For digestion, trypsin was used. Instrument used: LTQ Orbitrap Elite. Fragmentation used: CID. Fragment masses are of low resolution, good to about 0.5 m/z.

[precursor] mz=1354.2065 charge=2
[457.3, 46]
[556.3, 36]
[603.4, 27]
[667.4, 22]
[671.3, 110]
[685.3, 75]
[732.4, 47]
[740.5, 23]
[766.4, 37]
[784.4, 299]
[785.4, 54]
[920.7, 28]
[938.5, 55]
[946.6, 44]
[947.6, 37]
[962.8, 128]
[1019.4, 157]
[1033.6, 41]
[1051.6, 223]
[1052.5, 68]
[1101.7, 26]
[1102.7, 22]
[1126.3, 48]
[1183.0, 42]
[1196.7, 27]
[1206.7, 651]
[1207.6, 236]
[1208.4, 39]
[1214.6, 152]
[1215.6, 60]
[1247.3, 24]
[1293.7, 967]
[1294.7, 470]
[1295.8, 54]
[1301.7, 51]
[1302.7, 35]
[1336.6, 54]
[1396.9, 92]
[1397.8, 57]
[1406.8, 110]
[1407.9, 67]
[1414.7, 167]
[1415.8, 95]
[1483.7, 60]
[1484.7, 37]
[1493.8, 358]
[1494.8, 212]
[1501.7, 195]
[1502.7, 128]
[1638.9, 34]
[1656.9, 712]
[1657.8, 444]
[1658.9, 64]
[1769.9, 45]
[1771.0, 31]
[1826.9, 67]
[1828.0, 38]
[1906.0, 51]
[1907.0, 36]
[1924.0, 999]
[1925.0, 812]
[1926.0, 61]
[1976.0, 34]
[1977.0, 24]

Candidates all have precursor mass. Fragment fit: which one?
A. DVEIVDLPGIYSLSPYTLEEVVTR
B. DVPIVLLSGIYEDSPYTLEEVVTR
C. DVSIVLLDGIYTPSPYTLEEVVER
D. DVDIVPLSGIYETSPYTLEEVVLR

A. Number of matched b and y ions: 27 for A, 9 for B, 2 for C and 3 for D.

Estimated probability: 99%
Explained peaks:
556.3 → b5
603.4 → y5
671.3 → b6
732.4 → y6
766.4 → b7-H2O
784.4 → b7
785.4 → b7 isotope
938.5 → b9
946.6 → y8
962.8 → y17 2+
1019.4 → y18 2+
1033.6 → b10-H2O
1051.6 → b10
1052.5 → b10 isotope
1196.7 → b11-H2O
1206.7 → y10
1207.6 → y10 isotope
1214.6 → b11
1215.6 → b11 isotope
1247.3 → y22 2+
1293.7 → y11
1294.7 → y11 isotope
1301.7 → b12
1302.7 → b12 isotope
1406.8 → y12
1407.9 → y12 isotope
1414.7 → b13
1415.8 → b13 isotope
1483.7 → b14-H2O
1484.7 → b14-H2O isotope
1493.8 → y13
1494.8 → y13 isotope
1501.7 → b14
1502.7 → b14 isotope
1638.9 → y14-H2O
1656.9 → y14
1657.8 → y14 isotope
1769.9 → y15
1771.0 → y15 isotope
1826.9 → y16
1828.0 → y16 isotope
1906.0 → y17-H2O
1924.0 → y17
1925.0 → y17 isotope
1976.0 → b18
1977.0 → b18 isotope